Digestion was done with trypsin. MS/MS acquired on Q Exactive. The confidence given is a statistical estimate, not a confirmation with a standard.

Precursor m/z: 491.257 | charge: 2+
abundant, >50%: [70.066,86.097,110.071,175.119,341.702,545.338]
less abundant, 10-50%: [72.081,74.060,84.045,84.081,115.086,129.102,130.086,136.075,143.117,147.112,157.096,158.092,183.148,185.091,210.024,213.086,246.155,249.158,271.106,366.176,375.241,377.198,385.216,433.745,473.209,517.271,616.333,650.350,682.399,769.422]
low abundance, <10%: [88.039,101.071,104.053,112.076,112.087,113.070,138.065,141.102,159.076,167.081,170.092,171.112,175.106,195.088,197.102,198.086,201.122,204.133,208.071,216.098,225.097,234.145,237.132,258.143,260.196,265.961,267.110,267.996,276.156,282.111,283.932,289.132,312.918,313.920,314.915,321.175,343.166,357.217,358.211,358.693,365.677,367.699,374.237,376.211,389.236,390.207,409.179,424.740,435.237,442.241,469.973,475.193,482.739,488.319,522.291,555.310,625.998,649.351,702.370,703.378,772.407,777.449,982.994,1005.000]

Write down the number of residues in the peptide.
Residue count: 9.

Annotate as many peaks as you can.
y1 +R 175.119; y4 +LTV 488.319; y5 +G 545.338; y6 +H 682.399; y6^2 341.702; y7 +S 769.422; y7^2 385.216; y8^2 +P 433.745; b2 +DP 213.086; y1-NH3 158.092; y3-NH3 358.211; y7-H2O^2 376.211; y8-H2O^2 424.740; b3-H2O 282.111; a1 88.039; a2 185.091; precursor-NH3^2 482.739; internal-GL-CO 143.117; internal-GL 171.112; internal-HG 195.088; internal-SH-CO 197.102; internal-TV 201.122; internal-SH 225.097; P immonium 70.066; V immonium 72.081; T immonium 74.060; L/I immonium 86.097; H immonium 110.071; R-NH3 immonium 112.087

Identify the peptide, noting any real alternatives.
DPSHGLTVR - 99%

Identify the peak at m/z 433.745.
m/z 433.745 is identified as y8^2, representing the last 8 residues (PSHGLTVR), charge 2+.